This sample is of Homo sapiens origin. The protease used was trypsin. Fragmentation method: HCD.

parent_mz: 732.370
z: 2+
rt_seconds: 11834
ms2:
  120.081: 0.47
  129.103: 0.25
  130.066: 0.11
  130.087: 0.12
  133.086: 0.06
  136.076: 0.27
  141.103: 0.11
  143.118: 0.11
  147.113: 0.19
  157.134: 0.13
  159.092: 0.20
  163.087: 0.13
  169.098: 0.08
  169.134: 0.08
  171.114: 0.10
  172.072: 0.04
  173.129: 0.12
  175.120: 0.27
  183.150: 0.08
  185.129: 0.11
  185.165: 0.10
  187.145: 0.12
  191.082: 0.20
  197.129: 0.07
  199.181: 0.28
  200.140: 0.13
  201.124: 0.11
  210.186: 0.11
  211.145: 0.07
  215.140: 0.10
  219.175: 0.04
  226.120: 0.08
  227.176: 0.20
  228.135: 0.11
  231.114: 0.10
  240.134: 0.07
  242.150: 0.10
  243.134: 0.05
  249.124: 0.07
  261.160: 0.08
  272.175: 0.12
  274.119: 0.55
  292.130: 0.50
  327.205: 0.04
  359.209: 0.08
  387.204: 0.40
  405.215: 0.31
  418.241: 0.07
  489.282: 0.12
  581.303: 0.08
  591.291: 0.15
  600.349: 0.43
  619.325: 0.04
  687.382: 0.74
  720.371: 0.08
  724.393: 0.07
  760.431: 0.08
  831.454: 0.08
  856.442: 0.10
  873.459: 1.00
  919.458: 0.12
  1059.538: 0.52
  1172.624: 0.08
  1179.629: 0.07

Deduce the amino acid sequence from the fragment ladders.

Precursor (2+) at m/z 732.370: neutral mass 1462.725 Da.

y series, reading in from the C-terminus, initial value water plus a proton (19.018):
y1 175.120: +156.102 = R
y(n) 600.349: +425.229 = a gap (residues unknown)
y(n) 687.382: +87.033 = S
y(n) 873.459: +186.077 = W
y(n) 1059.538: +186.079 = W
y(n) 1172.624: +113.086 = L/I
From the final y ion to the full peptide (MH+): 291.11 = perhaps Q + Y (order unknown)

b ions read from the N-terminal end; the starting point is a proton (1.007):
b1 191.082: +190.075 = F with the terminal +43.01
b2 292.130: +101.048 = T
b3 405.215: +113.085 = L/I
b4 591.291: +186.076 = W

The steps fix [Carbamyl]-FTLWWS<gap 425.229>R, where a mass stands for residues that they leave open. L stands for leucine or isoleucine, which have the same mass.

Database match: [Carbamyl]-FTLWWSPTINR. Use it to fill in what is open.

PTIN weighs 425.227, for the gap of 425.229.
Calculated mass 1462.736 Da; observed 1462.725 Da.

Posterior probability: 90%
Ions assigned: 120.081 (imm F) | 159.092 (imm W) | 163.087 (a1+) | 175.120 (y1+) | 187.145 (internal-TL-CO) | 191.082 (b1+) | 197.129 (internal-TL-H2O) | 200.140 (internal-IN-CO) | 215.140 (internal-TL) | 228.135 (internal-IN) | 274.119 (b2-H2O+) | 292.130 (b2+) | 387.204 (b3-H2O+) | 405.215 (b3+) | 591.291 (b4+) | 600.349 (y5+) | 687.382 (y6+) | 856.442 (y7-NH3+) | 873.459 (y7+) | 1059.538 (y8+) | 1172.624 (y9+)